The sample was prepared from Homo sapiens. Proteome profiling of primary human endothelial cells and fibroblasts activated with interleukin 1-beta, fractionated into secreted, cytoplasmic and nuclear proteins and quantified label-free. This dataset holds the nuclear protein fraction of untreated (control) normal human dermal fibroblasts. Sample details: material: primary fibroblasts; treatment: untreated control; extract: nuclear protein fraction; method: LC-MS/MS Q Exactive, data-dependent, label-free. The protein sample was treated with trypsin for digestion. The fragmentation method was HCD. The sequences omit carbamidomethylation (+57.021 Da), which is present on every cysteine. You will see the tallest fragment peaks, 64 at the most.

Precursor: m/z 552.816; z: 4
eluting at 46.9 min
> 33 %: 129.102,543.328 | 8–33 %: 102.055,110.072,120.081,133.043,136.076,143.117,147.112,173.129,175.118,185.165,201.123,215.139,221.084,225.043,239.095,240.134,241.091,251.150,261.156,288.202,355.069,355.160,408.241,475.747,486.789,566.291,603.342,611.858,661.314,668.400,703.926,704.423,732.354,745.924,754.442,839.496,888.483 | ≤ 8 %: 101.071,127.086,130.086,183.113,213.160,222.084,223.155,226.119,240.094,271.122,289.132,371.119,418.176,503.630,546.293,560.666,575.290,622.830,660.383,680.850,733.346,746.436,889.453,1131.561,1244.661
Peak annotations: 175.118 [y1] | 575.290 [y6] | 486.789 [y9++] | 543.328 [y10++] | 611.858 [y11++] | 408.241 [y11+++] | 668.400 [y12++] | 703.926 [y13++] | 754.442 [y14++] | 839.496 [y16++] | 289.132 [b2] | 418.176 [b3] | 603.342 [y11-NH3++] | 745.924 [y14-NH3++] | 271.122 [b2-H2O] | 133.043 [a1] | 102.055 [imm(E)] | 110.072 [imm(H)] | 704.423 [y13++ M+1]
Plausible peptides:
  CKELGITALHIKLRATGGNR: 98%
Chemical formula: C94H166N32O27S; Monoisotopic mass: 2207.2321 Da; Cleavages seen: 11 of 19; Protein: Small ribosomal subunit protein uS11 (RPS14, P62263); Species: Homo sapiens; Observed mass: 2207.235 Da; Order not shown by the fragments: C1-K2, G5-I6, K12-R14, A15-N19